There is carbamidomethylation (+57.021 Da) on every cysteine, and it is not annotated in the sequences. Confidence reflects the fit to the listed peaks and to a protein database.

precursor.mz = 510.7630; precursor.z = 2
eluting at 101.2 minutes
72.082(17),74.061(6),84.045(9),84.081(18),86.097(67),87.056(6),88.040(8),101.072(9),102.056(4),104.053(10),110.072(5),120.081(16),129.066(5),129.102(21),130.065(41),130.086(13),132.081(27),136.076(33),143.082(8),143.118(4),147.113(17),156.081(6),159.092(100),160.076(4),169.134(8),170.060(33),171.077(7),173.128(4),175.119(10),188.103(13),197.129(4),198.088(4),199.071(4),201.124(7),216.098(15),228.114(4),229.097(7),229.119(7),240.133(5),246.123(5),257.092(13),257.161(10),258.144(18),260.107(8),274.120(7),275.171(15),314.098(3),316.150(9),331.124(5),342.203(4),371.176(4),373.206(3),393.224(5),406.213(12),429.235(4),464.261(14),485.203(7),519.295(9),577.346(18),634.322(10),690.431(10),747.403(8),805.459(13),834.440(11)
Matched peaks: {"y1 +K": 147.113, "y2 +Q": 275.171, "y3 +M": 406.213, "y4 +L": 519.295, "y5 +D": 634.322, "y6 +L": 747.403, "y7 +S": 834.440, "b2 +WS": 274.120, "y1-H2O": 129.102, "y1-NH3": 130.086, "y2-H2O": 257.161, "y2-NH3": 258.144, "a2": 246.123, "int(SLD)": 316.150, "int(LDL)": 342.203, "int(SLDL)": 429.235, "imm Q-NH3": 84.045, "imm K-NH3": 84.081, "imm L/I": 86.097, "imm D": 88.040, "imm Q": 101.072, "imm M": 104.053, "imm W": 159.092}
First choice: WSLDLMQK - secure, 99%
Formula: C46H73N11O13S; Precursor error: +0.4 ppm; Matched intensity: 49%; Measured neutral mass: 1019.511 Da

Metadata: The sample originates from Glycine max. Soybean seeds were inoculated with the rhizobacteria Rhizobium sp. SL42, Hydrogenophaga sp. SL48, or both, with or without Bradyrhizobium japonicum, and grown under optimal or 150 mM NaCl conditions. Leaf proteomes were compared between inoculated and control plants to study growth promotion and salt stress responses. Recorded for this sample: material: leaf; setting: growth chamber, vermiculite; time: 28 days after planting. Digestion was done with trypsin. Measured on Q Exactive HF.